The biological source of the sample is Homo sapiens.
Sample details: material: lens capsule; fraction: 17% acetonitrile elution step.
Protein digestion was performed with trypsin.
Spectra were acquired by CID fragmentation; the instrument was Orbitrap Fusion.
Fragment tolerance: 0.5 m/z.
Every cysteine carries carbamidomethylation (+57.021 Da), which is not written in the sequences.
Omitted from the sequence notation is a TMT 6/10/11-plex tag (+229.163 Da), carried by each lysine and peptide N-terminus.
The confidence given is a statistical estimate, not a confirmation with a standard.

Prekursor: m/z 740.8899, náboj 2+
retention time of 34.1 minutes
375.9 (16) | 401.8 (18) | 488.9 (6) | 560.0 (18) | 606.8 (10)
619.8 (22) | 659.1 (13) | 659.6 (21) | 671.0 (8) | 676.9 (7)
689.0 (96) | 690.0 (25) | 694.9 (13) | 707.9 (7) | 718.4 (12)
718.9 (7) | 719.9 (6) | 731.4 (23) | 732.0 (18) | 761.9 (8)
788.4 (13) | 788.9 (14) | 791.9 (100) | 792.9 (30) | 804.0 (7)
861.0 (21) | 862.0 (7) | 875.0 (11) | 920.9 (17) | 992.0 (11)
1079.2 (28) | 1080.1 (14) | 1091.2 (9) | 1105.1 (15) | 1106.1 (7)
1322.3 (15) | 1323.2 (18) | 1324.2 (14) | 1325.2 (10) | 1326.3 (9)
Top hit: CTEGDEAIK
Certainty: 0.99
Other candidates: none found
Modified residues: only the fixed ones | Monoisotopic mass: 1479.7645 Da | Explained intensity: 61% | Bond coverage: 7 of 8 | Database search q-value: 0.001 | From protein: Collagen alpha-2(IV) chain (COL4A2, P08572) | Position in protein: 485-493 | Taxon: Homo sapiens | Stretches of unproven order: T2-E3
Peak annotations:
791.9: b5
689.0: y4
792.9: b5 iso1
690.0: y4 iso1
731.4: parent-H2O++
619.8: b3
861.0: y6
560.0: y3
920.9: b6
375.9: y1
1105.1: b8
992.0: b7
1091.2: y8
671.0: y4-H2O
676.9: b4
804.0: y5
1106.1: b8 iso1
862.0: y6 iso1
488.9: y2